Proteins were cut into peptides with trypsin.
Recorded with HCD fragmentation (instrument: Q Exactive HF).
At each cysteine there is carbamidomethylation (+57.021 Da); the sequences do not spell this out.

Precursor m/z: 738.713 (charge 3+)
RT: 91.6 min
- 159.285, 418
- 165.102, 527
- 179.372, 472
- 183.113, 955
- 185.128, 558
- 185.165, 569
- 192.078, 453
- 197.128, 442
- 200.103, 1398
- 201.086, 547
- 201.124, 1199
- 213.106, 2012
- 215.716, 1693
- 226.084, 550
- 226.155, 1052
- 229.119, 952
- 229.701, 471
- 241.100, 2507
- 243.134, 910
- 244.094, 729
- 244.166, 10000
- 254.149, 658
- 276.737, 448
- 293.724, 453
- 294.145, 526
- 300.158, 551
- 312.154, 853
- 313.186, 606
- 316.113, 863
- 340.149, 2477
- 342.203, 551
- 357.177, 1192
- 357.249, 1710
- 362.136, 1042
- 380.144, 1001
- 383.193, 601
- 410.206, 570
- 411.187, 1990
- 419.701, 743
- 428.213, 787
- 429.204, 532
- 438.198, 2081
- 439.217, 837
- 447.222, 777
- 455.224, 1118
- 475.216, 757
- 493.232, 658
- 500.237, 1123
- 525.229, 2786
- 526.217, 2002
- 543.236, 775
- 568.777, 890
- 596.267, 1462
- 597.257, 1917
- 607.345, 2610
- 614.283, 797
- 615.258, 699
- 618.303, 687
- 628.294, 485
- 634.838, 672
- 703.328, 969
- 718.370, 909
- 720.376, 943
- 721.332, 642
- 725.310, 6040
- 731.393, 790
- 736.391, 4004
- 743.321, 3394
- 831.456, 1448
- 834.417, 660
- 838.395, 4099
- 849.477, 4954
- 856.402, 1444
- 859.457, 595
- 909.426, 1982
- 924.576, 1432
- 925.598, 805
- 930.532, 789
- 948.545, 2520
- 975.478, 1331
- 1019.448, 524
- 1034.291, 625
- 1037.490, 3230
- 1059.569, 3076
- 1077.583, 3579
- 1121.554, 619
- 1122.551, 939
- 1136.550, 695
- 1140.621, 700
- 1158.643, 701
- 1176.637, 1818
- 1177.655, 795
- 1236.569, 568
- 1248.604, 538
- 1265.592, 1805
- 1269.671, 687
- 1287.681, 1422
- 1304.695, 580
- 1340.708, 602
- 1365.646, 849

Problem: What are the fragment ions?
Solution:
| m/z | ion |
|---|---|
| 244.166 | y_2 |
| 849.477 | y_7 |
| 736.391 | y_6 |
| 1077.583 | y_9 |
| 1059.569 | y_9-H2O |
| 607.345 | y_5 |
| 948.545 | y_8 |
| 340.149 | b_3 |
| 526.217 | b_5 |
| 411.187 | b_4 |
| 597.257 | b_6 |
| 1176.637 | y_10 |
| 357.249 | y_3 |
| 831.456 | y_7-H2O |
| 1287.681 | y_11-NH3 |
| 357.177 | internal QVE |
| 226.155 | y_2-H2O |
| 362.136 | internal ESY-H2O |
| 380.144 | internal ESY |
| 718.370 | y_6-H2O |
| 316.113 | internal DAE |
| 312.154 | a_3 |
| 1365.646 | b_13 |
| 930.532 | y_8-H2O |
| 428.213 | internal AQVE |
| 1158.643 | y_10-H2O |
| 493.232 | internal LESY |
| 313.186 | internal LAQ |
| 383.193 | a_4 |
| 1304.695 | y_11 |
| 342.203 | internal EVL |

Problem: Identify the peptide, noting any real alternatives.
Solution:
#1 (pyro)-QDLADAELAQVEVLESYLPK: 99%

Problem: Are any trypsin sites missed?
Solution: Zero.

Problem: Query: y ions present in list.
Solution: y2, y3, y5, y6, y7, y8, y9, y10 and y11.

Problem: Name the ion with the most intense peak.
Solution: m/z 244.166 is due to y_2, that is, the last 2 residues (PK), charge 1+.

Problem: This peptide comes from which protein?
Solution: YqeY family protein (PBR_2748, D8DZ35), residues 75 to 94.